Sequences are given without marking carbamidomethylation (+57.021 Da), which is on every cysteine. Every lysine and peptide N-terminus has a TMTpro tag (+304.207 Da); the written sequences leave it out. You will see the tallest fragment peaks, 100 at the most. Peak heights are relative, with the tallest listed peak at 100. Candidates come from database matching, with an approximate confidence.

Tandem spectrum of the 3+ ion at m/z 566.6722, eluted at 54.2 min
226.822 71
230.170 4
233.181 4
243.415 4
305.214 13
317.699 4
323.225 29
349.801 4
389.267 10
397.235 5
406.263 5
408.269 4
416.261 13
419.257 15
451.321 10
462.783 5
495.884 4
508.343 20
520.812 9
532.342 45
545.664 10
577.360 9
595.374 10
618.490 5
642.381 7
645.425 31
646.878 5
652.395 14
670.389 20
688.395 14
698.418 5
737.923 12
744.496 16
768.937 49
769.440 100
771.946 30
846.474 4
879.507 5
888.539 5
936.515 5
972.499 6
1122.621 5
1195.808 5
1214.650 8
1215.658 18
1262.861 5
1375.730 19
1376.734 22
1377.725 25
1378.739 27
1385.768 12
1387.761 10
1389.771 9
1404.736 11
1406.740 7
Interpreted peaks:
| m/z | ion |
|---|---|
| 451.321 | y1 |
| 508.343 | y2 |
| 595.374 | y3 |
| 652.395 | y4 |
| 419.257 | b1 |
| 532.342 | b2 |
| 645.425 | b3 |
| 744.496 | b4 |
| 577.360 | y3-H2O |
| 317.699 | y4-H2O^2+ |
| 936.515 | y8-H2O |
| 305.214 | tag ion |
Suggested sequence: NIIVSGGTGSGK - 99%
Mods: only the fixed ones
Formula: C61[13C]14H130N16[15N]4O23
Error: -1.2 ppm
Order not fixed by the main ion series: S5-T8

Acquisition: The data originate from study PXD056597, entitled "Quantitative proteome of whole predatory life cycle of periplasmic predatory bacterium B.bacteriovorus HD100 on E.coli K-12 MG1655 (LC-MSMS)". Species sampled: Bdellovibrio bacteriovorus HD100. Cleavage enzyme: trypsin. These spectra were measured on Orbitrap Fusion Lumos.